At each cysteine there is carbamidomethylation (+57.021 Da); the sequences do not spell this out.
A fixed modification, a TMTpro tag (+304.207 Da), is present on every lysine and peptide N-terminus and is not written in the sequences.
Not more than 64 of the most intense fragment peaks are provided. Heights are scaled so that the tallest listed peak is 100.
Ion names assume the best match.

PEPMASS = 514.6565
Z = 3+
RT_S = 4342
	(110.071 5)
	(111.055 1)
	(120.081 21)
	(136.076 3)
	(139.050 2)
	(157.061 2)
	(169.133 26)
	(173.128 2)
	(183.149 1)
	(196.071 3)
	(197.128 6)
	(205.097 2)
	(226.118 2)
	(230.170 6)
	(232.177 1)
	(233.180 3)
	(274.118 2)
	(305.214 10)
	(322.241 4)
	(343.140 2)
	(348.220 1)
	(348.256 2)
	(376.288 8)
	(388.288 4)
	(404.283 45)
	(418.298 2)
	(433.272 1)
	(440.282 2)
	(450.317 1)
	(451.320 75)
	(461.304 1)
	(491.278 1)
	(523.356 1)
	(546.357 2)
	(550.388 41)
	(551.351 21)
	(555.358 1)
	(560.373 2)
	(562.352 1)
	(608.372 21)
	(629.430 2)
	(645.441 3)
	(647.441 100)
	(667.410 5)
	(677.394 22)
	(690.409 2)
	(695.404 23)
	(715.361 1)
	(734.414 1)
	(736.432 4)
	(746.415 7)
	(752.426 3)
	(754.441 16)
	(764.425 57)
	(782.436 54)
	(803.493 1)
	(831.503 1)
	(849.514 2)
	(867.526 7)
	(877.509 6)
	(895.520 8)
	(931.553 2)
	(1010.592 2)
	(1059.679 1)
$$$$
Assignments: 451.32 -> y1 +K, 550.39 -> y2 +V, 647.44 -> y3 +P, 404.28 -> b1 +V, 551.35 -> b2 +F, 608.37 -> b3 +G, 695.40 -> b4 +S, 782.44 -> b5 +S, 895.52 -> b6 +L, 629.43 -> y3-H2O, 677.39 -> b4-H2O, 764.43 -> b5-H2O, 877.51 -> b6-H2O, 376.29 -> a1, 523.36 -> a2, 667.41 -> a4, 754.44 -> a5, 867.53 -> a6, 169.13 -> internal PV-CO, 197.13 -> internal PV, 205.10 -> internal FG, 120.08 -> F immonium, 305.21 -> whole tag
Candidate: VFGSSLPVK
Reliability: near certain, 99%
Alternatives: none found
Mods: only the fixed ones | Explained intensity: 86% | Observed mass: 1540.948 Da | Stretches of unproven order: none

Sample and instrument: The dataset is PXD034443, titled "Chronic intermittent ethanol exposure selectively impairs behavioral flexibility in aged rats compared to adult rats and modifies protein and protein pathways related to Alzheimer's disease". The sample originates from Rattus norvegicus. Conditions of this sample: material: hippocampus; time: young adult (8 weeks old at start); tmt mix: ethanol gavage and water gavage rats; fraction: 20. The proteins underwent trypsin digestion. Spectra from Q Exactive HF.